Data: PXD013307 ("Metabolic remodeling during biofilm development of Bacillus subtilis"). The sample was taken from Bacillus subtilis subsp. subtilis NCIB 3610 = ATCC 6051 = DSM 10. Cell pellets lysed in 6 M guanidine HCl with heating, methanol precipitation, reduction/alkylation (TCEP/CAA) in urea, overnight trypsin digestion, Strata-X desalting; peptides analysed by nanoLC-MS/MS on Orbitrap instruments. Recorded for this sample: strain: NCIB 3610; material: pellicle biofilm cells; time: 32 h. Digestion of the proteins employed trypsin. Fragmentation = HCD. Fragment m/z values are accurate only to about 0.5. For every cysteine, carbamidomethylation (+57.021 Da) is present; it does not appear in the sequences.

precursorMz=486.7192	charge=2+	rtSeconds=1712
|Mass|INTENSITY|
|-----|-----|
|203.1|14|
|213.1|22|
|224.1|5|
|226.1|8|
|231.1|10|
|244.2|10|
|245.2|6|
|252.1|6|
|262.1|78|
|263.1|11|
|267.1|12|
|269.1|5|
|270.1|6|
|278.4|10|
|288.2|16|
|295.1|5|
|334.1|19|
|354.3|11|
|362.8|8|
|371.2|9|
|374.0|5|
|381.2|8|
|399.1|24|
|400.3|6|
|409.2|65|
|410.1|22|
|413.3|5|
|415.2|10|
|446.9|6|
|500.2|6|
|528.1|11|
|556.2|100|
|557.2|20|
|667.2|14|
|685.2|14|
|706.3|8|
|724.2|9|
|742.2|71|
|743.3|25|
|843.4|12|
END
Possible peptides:
#1 ETGEFFDK - 0.99
Monoisotopic mass: 971.4236 Da
Explained intensity: 74%
Bonds covered: 6 of 7
Protein's organism: Bacillus subtilis
Measured neutral mass: 971.424 Da
Stretches of unproven order: D7-K8
Fragment annotation: 203.1 a2; 213.1 b2-H2O; 231.1 b2; 244.2 y2-H2O; 262.1 y2; 270.1 b3-H2O; 288.2 b3; 362.8 y6-H2O^2+; 399.1 b4-H2O; 400.3 b4-H2O isotope; 409.2 y3; 410.1 y3 isotope; 413.3 y7-H2O^2+; 556.2 y4; 557.2 y4 isotope; 685.2 y5; 742.2 y6; 743.3 y6 isotope; 843.4 y7